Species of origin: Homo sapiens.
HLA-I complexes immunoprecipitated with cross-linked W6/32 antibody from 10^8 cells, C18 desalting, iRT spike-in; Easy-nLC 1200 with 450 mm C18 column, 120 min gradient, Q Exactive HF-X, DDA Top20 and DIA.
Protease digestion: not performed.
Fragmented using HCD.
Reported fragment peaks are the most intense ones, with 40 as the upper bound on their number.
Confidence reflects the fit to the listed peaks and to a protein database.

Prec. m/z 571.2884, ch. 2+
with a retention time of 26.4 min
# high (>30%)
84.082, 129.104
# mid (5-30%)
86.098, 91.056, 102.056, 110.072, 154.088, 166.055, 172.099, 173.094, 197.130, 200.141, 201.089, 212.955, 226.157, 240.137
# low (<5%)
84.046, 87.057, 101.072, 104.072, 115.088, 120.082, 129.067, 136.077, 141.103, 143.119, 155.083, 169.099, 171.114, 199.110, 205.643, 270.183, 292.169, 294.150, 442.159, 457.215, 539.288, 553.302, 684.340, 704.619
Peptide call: AEEKLNYKM(+15.99) (prob. 90%)
Calculated mass: 1140.5485 Da
Matched intensity: 33%
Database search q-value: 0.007
Organism: Homo sapiens
Observed mass: 1140.562 Da
Stretches of unproven order: A1-E2, E3-K4, L5-N6
Peak annotations:
m/z 84.046: immonium E-H2O
m/z 84.082: immonium K-NH3
m/z 86.098: immonium L/I
m/z 87.057: immonium N
m/z 102.056: immonium E
m/z 136.077: immonium Y
m/z 166.055: y1
m/z 173.094: a2
m/z 201.089: b2
m/z 294.150: y2
m/z 457.215: y3
m/z 539.288: p-CH4SO(2+)
m/z 553.302: b5-H2O
m/z 684.340: y5